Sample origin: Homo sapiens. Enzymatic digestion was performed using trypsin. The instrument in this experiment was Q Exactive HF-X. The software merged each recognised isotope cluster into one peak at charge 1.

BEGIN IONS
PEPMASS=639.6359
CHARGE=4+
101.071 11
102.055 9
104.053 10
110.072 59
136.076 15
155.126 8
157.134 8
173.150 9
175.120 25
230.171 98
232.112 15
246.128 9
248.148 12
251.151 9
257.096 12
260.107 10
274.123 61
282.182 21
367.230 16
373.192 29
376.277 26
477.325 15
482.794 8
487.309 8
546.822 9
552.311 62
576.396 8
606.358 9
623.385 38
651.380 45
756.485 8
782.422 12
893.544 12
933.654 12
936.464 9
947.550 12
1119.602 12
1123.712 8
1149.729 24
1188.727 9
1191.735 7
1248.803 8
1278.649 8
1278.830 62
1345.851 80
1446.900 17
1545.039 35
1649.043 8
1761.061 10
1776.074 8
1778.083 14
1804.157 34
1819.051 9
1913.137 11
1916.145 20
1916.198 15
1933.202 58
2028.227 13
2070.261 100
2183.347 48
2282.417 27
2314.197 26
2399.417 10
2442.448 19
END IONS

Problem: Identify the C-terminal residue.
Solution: K, lysine.

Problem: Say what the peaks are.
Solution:
- 102.06: E immonium
- 110.07: H immonium
- 230.17: tag ion
- 232.11: int. C(+57.02)V-CO
- 246.13: a2+
- 251.15: int. LH
- 260.11: int. C(+57.02)V
- 274.12: b2+
- 373.19: b3+
- 376.28: y1+
- 477.33: y2+
- 487.31: int. EK(+229.16)
- 576.40: y3+
- 933.65: y4+
- 1149.73: y6+
- 1248.80: y7+
- 1345.85: y8+
- 1446.90: y9+
- 1804.16: y10+
- 1933.20: y11+
- 2070.26: y12+
- 2183.35: y13+
- 2282.42: y14+
- 2442.45: y15+

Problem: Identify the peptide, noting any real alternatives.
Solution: LC(+57.02)VLHEK(+229.16)TPVSEK(+229.16)VTK(+229.16)
Confidence: very high

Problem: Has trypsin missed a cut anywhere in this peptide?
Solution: 2 left uncut: after K7 and K13.

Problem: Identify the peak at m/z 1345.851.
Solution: You are looking at y8+ at m/z 1345.851, which corresponds to the last 8 residues (PVSEKVTK), charge 1+.

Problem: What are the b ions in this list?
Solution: b2 and b3.